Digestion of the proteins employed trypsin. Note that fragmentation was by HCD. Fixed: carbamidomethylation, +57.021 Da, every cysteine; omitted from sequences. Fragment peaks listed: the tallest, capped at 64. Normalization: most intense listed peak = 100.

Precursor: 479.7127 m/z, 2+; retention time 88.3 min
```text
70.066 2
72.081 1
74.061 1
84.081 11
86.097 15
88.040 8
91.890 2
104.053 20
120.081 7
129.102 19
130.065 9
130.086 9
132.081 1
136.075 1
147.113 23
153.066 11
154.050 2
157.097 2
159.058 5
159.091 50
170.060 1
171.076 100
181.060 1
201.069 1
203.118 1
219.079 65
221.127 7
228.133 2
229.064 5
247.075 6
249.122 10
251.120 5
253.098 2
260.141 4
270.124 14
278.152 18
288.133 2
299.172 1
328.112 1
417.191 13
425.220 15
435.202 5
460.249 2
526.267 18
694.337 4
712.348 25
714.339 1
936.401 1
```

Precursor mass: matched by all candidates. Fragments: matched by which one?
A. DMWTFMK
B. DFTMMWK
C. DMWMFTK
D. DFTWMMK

Answer: A
Matches (b and y ions) = 6 for A, 1 for B, 4 for C and 2 for D.

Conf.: 0.99
What each peak is: 74.061 [Imm-T], 84.081 [Imm-K-17], 88.040 [a1], 104.053 [Imm-M], 120.081 [Imm-F], 129.102 [y1-18], 130.086 [y1-17], 147.113 [y1], 159.091 [Imm-W], 219.079 [a2], 221.127 [internal TF-28], 229.064 [b2-18], 247.075 [b2], 249.122 [internal TF], 260.141 [y2-18], 270.124 [internal WT-18], 278.152 [y2], 288.133 [internal WT], 417.191 [internal WTF-18], 425.220 [y3], 435.202 [internal WTF], 526.267 [y4], 694.337 [y5-18], 712.348 [y5]